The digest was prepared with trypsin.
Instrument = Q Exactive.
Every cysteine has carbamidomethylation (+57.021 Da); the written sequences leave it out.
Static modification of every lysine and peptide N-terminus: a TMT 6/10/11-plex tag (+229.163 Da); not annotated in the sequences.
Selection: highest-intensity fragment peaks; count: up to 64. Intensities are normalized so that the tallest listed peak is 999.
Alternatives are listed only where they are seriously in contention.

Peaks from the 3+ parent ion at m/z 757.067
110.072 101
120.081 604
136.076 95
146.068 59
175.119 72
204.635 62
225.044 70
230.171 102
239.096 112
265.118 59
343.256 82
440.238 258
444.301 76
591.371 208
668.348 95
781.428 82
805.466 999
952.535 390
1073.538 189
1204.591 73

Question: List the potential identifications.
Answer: ITFVDFIMYELLDQHR (near certain, 99%)

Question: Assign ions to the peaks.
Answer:
m/z 805.466: b5
m/z 120.081: F immonium
m/z 952.535: b6
m/z 440.238: y3
m/z 591.371: b3
m/z 1073.538: y8
m/z 230.171: cleaved tag
m/z 110.072: H immonium
m/z 668.348: y5
m/z 136.076: Y immonium
m/z 781.428: y6
m/z 343.256: b1
m/z 444.301: b2
m/z 175.119: y1

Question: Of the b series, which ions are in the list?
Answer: b1, b2, b3, b5 and b6.